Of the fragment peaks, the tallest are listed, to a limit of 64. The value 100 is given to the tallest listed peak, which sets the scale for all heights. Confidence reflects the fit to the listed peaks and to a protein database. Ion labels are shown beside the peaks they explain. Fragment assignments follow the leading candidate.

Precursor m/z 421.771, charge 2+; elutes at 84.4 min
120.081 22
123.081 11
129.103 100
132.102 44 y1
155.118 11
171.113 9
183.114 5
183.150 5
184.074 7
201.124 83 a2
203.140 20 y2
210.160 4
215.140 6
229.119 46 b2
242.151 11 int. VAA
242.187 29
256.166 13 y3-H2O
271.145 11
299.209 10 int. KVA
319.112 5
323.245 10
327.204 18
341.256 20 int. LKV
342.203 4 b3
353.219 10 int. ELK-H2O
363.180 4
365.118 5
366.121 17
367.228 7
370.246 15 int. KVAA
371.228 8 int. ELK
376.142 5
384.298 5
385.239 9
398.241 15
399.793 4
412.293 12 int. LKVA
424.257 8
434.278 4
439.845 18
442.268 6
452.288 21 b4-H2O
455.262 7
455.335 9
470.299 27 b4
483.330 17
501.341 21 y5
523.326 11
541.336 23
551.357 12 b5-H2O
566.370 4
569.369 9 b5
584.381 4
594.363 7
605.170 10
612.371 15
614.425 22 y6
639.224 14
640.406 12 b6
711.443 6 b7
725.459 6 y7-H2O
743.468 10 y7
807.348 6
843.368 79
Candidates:
* VELKVAAL [80%]
* VEIAKVAI [15%]
Different peptides fit this precursor.
Neutral mass: 841.527 Da

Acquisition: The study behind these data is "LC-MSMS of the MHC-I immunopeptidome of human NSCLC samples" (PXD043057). Sample organism: Homo sapiens. Data were acquired on peptides that had not been treated with a protease. Instrument of acquisition: orbitrap.